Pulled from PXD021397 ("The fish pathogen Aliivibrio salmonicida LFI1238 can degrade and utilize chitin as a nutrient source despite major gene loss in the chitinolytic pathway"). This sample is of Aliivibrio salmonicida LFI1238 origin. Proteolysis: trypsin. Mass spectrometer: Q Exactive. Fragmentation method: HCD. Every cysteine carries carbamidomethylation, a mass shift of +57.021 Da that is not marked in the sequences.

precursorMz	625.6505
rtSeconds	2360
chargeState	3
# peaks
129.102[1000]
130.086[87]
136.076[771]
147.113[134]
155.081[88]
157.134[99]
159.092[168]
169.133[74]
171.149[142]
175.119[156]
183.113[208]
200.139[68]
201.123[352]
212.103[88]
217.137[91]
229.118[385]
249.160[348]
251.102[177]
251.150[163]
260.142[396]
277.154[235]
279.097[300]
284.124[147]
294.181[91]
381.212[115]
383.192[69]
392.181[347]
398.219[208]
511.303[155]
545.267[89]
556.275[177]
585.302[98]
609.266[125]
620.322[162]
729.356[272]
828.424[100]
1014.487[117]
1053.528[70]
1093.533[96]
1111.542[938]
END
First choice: IDYIMKPGEVGSGFSFK
Probability: 0.99
Runners-up: nothing close
Chemical formula: C87H131N19O25S; Calculated mass: 1873.9284 Da; Precursor error: +0.7 ppm; Matched intensity: 75%; Cleavages seen: 11 of 16; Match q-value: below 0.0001; Protein: Elongation factor G (fusA, B6ENH1); Location: 506-522; Protein's organism: Aliivibrio salmonicida; Observed mass: 1873.930 Da
Labelled peaks:
ion	m/z
y1-H2O	129.102
y11	1111.542
Imm-Y	136.076
int MK	260.142
b2	229.118
a2	201.123
b3	392.181
int DY	279.097
y7	729.356
y2-NH3	277.154
int DY-CO	251.102
y11^2	556.275
y12^2	620.322
int PGE	284.124
y1	147.113
y10	1014.487
y3	381.212
y8	828.424
y5	585.302
y11-H2O	1093.533
y2	294.181
int PG	155.081
y1-NH3	130.086
int PGEV	383.192